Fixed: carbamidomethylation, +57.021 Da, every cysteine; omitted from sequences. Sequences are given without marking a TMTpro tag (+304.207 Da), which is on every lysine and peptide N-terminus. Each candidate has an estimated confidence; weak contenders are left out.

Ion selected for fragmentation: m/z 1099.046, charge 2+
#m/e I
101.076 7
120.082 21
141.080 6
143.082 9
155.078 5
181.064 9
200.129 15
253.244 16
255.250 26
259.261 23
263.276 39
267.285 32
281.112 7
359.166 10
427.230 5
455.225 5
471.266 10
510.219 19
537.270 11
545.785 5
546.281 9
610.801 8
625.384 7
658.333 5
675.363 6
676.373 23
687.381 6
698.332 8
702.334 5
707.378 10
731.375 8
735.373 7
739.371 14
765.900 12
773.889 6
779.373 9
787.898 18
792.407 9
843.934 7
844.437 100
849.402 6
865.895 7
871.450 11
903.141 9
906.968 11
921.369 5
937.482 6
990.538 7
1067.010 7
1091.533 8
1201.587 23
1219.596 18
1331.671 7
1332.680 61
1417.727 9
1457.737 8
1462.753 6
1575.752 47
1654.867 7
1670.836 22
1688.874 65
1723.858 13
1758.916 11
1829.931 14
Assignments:
120.082	imm(F)
281.112	y(2)
427.230	internal QNIA
510.219	y(5)
676.373	b(3)
844.437	b(5)-H2O
1091.533	b(7)
1201.587	b(8)-H2O
1219.596	b(8)
1332.680	b(9)
1575.752	y(15)-NH3
1670.836	b(12)-NH3
1758.916	b(13)
1829.931	b(14)
Peptide call: NWADAQTQIQNIAASFD (99%)
Formula: C90[13C]7H146N24[15N]2O32 | Explained intensity: 40% | Bonds covered: 8 of 16 | Observed mass: 2196.077 Da | Peptide ends: one end was not made by the enzyme

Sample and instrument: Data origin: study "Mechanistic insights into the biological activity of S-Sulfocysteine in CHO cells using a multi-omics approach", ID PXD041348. Species sampled: Cricetulus griseus. The study examines how S-sulfocysteine, a cysteine derivative used in feeds, is taken up and metabolized by antibody-producing CHO-K1 GS cells during a fed-batch process. Cells fed cysteine or S-sulfocysteine were sampled over culture days for metabolomics and TMT-based proteomics. These runs are high-pH fractions of one TMT-multiplexed day-10 proteome sample. Sample conditions: run type: fraction series; strain: CHO-K1 GS; material: cells; extract: tryptic peptides, high pH reversed-phase fraction; fraction: fraction 3. Enzyme: trypsin. The instrument used was timsTOF Pro.